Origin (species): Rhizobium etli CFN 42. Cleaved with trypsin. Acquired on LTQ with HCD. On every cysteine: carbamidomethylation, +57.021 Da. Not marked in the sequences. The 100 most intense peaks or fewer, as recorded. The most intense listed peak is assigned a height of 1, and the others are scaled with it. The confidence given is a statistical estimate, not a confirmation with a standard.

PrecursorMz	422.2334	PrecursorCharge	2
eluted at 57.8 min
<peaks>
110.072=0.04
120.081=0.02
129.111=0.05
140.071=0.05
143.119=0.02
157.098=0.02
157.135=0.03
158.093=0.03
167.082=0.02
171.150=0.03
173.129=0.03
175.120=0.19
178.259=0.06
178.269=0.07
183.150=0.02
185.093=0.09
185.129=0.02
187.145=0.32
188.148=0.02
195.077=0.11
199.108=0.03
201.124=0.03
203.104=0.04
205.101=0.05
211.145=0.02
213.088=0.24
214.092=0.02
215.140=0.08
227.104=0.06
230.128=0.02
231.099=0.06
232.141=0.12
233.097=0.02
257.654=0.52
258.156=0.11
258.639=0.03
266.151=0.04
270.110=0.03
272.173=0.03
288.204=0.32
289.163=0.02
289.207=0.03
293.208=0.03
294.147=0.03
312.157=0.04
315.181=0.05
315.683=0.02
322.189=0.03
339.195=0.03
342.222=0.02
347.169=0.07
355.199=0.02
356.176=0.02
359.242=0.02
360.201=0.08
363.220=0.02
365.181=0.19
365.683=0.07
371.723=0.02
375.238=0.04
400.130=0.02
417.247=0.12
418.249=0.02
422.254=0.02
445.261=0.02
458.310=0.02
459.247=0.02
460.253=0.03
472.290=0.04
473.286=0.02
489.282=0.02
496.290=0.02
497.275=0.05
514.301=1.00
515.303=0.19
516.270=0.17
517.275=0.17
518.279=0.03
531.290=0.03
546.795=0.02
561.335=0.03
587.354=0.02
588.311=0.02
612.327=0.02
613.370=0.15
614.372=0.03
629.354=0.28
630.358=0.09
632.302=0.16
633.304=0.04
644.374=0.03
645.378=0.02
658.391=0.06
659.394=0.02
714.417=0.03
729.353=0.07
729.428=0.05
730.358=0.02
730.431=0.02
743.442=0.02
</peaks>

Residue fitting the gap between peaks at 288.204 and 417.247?
For a gap of 129.043, the match is glutamate (E), with residue mass 129.043.

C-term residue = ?
Arginine, R.

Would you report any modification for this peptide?
No modification to report.

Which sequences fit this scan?
ETVPELR
Reliability: almost certain, 99%

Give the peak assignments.
175.120 → y1
288.204 → y2
417.247 → y3
514.301 → y4
257.654 → y4++
613.370 → y5
714.417 → y6
231.099 → b2
158.093 → y1-NH3
496.290 → y4-H2O
497.275 → y4-NH3
213.088 → b2-H2O
312.157 → b3-H2O
203.104 → a2
173.129 → int. TV-CO
199.108 → int. PE-CO
201.124 → int. TV
227.104 → int. PE
214.092 → b2-H2O isotope
258.156 → y4++ isotope
289.207 → y2 isotope
418.249 → y3 isotope
515.303 → y4 isotope
614.372 → y5 isotope